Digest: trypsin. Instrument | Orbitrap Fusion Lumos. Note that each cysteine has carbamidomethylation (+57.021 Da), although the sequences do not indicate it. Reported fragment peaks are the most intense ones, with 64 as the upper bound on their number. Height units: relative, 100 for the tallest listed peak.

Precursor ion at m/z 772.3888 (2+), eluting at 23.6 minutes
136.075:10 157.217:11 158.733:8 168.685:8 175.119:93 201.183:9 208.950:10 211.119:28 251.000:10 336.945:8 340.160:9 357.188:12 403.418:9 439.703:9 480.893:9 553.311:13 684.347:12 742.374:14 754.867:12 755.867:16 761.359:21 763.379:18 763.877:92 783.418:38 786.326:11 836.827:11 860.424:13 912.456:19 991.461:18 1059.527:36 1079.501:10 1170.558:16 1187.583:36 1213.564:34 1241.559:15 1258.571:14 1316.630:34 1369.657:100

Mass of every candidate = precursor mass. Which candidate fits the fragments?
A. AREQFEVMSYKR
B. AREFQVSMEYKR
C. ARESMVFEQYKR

Answer: A

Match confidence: firm
Matched peaks:
imm. Y: 136.075
y1: 175.119
b2-NH3: 211.119
b3-NH3: 340.160
b3: 357.188
y4: 553.311
y5: 684.347
b6: 761.359
parent-H2O++: 763.379
parent-NH3++: 763.877
y6: 783.418
b7: 860.424
y7: 912.456
b8: 991.461
y8: 1059.527
y9-NH3: 1170.558
y9: 1187.583
a10: 1213.564
b10: 1241.559
y10: 1316.630
b11: 1369.657